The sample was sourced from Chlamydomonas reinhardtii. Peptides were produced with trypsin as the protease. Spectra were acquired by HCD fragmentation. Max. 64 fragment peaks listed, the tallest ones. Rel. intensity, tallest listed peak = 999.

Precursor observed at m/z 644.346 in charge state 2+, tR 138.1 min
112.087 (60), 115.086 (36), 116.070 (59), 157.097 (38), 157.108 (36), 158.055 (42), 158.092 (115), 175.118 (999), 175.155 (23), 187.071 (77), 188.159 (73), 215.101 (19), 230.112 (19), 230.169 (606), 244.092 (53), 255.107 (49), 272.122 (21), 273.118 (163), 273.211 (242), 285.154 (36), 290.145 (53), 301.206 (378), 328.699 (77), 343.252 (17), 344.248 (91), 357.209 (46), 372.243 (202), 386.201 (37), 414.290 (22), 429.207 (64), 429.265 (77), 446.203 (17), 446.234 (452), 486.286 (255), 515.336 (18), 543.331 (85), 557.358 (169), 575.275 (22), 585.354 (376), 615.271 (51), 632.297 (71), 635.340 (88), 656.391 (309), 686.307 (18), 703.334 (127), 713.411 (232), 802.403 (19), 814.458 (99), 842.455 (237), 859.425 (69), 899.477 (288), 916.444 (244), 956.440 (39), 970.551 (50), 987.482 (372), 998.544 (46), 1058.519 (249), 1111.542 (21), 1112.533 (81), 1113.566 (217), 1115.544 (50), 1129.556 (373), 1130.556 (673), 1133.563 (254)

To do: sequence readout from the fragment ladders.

The neutral mass is 1286.677 Da for the 2+ precursor at m/z 644.346.

y series from the C-terminal end, starting value H2O + H+ (19.018):
y1 175.118: +156.100 = R
y2 290.145: +115.027 = D
y 446.234: +156.089 = possibly R, or G + V (order not shown)
y 575.275: +129.041 = E
y 632.297: +57.022 = G
y 703.334: +71.037 = A
y 802.403: +99.069 = V
y 859.425: +57.022 = G
y 916.444: +57.019 = G
y 987.482: +71.038 = A
Last y ion to whole peptide (MH+): 300.20 = A with the terminal +229.16

The b-ion series, read from the N-terminus, with a start of 1.007 (one proton):
b1 301.206: +300.199 = A with the terminal +229.16
b2 372.243: +71.037 = A
b3 429.265: +57.022 = G
b4 486.286: +57.021 = G
b5 585.354: +99.068 = V
b6 656.391: +71.037 = A
b7 713.411: +57.020 = G
b8 842.455: +129.044 = E
b9 899.477: +57.022 = G
b10 998.544: +99.067 = V
b11 1113.566: +115.022 = D
MH+ - H2O - last b ion: 156.11 = R

We match the spectrum to [TMT6plex]-AAGGVAGEGVDR, calculated mass 1286.678 Da.

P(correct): 99%
Peak labels: 112.087 imm(R-NH3), 157.097 internal GV, 157.108 y1-H2O, 158.092 y1-NH3, 175.118 y1, 187.071 internal GE, 215.101 internal VD, 230.169 intact tag, 244.092 internal GEG, 272.122 internal GVD, 273.118 y2-NH3, 273.211 a1, 285.154 internal AGGV, 290.145 y2, 301.206 b1, 344.248 a2, 372.243 b2, 429.207 y4-NH3, 429.265 b3, 446.234 y4, 486.286 b4, 557.358 a5, 575.275 y5, 585.354 b5, 615.271 y6-NH3, 632.297 y6, 635.340 parent-H2O 2+, 656.391 b6, 686.307 y7-NH3, 703.334 y7, 713.411 b7, 802.403 y8, 814.458 a8, 842.455 b8, 859.425 y9, 899.477 b9, 916.444 y10, 970.551 a10, 987.482 y11, 998.544 b10, 1113.566 b11